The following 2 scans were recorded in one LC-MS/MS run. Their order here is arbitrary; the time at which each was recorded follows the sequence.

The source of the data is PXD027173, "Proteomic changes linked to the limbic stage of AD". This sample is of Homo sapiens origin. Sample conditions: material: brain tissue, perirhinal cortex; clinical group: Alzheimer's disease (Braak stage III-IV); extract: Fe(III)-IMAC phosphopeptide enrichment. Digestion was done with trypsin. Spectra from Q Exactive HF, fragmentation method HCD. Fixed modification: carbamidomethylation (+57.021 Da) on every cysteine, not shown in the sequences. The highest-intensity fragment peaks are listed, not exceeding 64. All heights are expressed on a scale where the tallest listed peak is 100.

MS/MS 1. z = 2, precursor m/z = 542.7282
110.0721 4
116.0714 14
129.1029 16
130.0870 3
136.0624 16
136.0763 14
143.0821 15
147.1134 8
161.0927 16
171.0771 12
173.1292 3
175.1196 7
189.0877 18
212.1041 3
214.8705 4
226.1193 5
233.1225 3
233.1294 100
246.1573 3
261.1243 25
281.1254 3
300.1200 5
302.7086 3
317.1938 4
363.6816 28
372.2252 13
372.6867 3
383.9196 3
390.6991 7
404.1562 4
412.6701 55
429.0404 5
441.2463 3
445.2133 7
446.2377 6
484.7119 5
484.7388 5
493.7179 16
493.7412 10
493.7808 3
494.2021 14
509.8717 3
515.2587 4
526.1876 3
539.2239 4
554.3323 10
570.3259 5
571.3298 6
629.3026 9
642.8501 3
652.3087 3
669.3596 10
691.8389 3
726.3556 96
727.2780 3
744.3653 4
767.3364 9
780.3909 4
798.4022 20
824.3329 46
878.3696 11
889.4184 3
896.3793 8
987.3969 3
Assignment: PYPNS(+79.97)EAAR (firm)
Peak labels:
| m/z | ion |
|---|---|
| 233.13 | a2 |
| 726.36 | y7-H3PO4 |
| 412.67 | y7++ |
| 824.33 | y7 |
| 363.68 | y7-H3PO4++ |
| 261.12 | b2 |
| 143.08 | AA internal |
| 494.20 | y8++ |
| 136.08 | imm. Y |
| 493.74 | precursor-H3PO4++ |
| 629.30 | y6-H3PO4 |
| 175.12 | y1 |
| 445.21 | y8-H3PO4++ |
| 446.24 | y4 |
| 515.26 | y5-H3PO4 |
| 404.16 | y7-NH3++ |
| 317.19 | y3 |
| 987.40 | y8 |
| 889.42 | y8-H3PO4 |
| 727.28 | y6 |
| 246.16 | y2 |
| 212.10 | PN internal |
RT (min): 25.1

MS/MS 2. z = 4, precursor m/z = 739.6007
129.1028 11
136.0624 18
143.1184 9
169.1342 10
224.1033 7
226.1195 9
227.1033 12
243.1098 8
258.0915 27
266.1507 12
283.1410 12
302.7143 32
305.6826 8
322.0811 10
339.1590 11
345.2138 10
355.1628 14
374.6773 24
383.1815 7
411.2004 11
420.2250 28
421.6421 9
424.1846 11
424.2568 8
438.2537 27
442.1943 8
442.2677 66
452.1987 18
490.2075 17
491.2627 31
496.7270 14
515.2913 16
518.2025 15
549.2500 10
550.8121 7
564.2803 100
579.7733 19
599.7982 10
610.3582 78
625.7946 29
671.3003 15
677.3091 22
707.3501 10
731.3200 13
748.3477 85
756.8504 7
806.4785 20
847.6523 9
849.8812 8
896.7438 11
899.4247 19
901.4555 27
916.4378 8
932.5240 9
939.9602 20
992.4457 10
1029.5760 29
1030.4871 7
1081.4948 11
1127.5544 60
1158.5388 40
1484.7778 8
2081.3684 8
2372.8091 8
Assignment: PCPPPQAPANQPEGASSAAPGS(+79.97)PVPAPPTK (firm)
Peak labels:
| m/z | ion |
|---|---|
| 564.28 | y11++ |
| 748.35 | b7 |
| 610.36 | y6 |
| 442.27 | y4 |
| 1127.55 | y11 |
| 1158.54 | b11 |
| 491.26 | PPPQA internal |
| 1029.58 | y11-H3PO4 |
| 420.23 | PPPQ internal |
| 258.09 | b2 |
| 438.25 | y9-H3PO4++ |
| 677.31 | b6 |
| 806.48 | y8 |
| 899.42 | y19++ |
| 452.20 | b4 |
| 515.29 | y11-H3PO4++ |
| 518.20 | PGS(+79.97)PV internal |
| 355.16 | QPE internal |
| 731.32 | b7-NH3 |
| 266.15 | PAP internal |
| 283.14 | PAN internal |
| 227.10 | PE internal |
| 129.10 | y1-H2O |
| 411.20 | PANQ internal |
| 549.25 | b5 |
| 599.80 | y12++ |
| 322.08 | PGS(+79.97) internal |
| 345.21 | y3 |
| 226.12 | PQ internal |
| 932.52 | y10-H3PO4 |
| 916.44 | b9 |
| 243.11 | NQ internal |
| 442.19 | PEGAS internal |
| 305.68 | y6++ |
| 424.26 | y4-H2O |
| 550.81 | y12-H3PO4++ |
| 1030.49 | b10 |
RT (min): 68.8